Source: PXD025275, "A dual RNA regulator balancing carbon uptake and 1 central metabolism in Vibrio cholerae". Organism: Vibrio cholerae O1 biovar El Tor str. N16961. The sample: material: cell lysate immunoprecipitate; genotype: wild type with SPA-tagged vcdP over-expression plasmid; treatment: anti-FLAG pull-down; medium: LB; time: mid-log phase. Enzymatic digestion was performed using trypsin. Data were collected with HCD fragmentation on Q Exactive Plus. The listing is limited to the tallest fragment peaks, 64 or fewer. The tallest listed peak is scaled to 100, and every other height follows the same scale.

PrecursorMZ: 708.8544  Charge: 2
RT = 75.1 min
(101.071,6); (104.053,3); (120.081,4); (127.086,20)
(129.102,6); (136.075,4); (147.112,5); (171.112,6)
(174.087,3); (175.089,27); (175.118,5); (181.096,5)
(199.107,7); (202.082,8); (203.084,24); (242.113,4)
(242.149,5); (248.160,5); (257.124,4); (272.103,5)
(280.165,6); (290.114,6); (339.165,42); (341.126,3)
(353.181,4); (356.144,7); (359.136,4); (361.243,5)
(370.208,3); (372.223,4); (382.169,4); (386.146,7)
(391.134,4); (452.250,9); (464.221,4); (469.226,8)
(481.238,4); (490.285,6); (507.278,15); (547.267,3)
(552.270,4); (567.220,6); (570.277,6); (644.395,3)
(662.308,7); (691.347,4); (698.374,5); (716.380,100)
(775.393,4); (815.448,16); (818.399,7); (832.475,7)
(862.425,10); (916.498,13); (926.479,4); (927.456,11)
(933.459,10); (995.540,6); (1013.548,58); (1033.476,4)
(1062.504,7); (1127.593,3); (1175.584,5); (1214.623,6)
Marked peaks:
- imm(M), 104.053
- y1-H2O, 129.102
- y1, 147.112
- int(PT-CO), 171.112
- int(SN-CO), 174.087
- a2, 175.089
- int(PT-H2O), 181.096
- int(PT), 199.107
- int(SN), 202.082
- b2, 203.084
- y2, 248.160
- b3-H2O, 272.103
- b3, 290.114
- int(PEE), 356.144
- y3, 361.243
- b4-H2O, 386.146
- int(PEEL), 469.226
- y4, 490.285
- y9++, 507.278
- int(PEELT), 570.277
- y6-H2O, 698.374
- y6, 716.380
- y7, 815.448
- y8, 916.498
- y9-H2O, 995.540
- y9, 1013.548
- y10, 1127.593
- y11, 1214.623
Putative peptide: AMSNPTVPEELTK (0.99)
Monoisotopic mass: 1415.6966 Da
Precursor error: -1.7 ppm
Bond coverage: 10 of 12
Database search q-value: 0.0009
Organism: Vibrio cholerae
Observed mass: 1415.694 Da
Specificity: one end was not made by the enzyme
Order not fixed by the main ion series: A1-M2, P8-E9